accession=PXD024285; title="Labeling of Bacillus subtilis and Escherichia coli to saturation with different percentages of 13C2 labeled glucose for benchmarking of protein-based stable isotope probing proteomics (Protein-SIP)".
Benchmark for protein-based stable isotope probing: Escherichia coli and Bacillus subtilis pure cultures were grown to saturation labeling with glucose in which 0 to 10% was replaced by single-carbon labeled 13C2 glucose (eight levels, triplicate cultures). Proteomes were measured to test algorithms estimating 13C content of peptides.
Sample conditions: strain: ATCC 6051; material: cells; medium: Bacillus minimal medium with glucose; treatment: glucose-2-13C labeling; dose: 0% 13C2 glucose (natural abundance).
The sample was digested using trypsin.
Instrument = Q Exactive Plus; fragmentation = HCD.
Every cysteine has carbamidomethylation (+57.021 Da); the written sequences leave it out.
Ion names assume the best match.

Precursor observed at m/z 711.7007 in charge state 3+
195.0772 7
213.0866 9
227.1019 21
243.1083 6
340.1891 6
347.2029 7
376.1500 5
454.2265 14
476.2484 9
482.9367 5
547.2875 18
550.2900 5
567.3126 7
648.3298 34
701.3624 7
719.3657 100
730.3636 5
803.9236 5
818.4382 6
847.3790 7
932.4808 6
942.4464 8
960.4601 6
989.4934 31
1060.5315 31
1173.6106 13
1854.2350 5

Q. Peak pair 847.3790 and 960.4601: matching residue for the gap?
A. Gap 113.0811: leucine or isoleucine (L/I), residue mass 113.0841.

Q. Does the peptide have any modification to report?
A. No, none.

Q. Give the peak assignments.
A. 347.2029 [y3 +ATR], 476.2484 [y4 +E], 547.2875 [y5 +A], 648.3298 [y6 +T], 719.3657 [y7 +A], 818.4382 [y8 +V], 932.4808 [y9 +N], 989.4934 [y10 +G], 1060.5315 [y11 +A], 1173.6106 [y12 +I], 847.3790 [b7], 960.4601 [b8 +I], 701.3624 [y7-H2O], 213.0866 [b2-H2O], 376.1500 [b3-H2O], 942.4464 [b8-H2O], 227.1019 [int. PE], 243.1083 [int. AGN], 454.2265 [int. PELN], 567.3126 [int. PELNI]

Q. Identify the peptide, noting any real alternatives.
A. ETYPELNIIAGNVATAEATR
How sure: 0.99

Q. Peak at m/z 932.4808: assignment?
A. m/z 932.4808 is assigned as y9, that is, the last 9 residues (NVATAEATR), charge 1+.

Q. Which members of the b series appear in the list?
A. b7 and b8.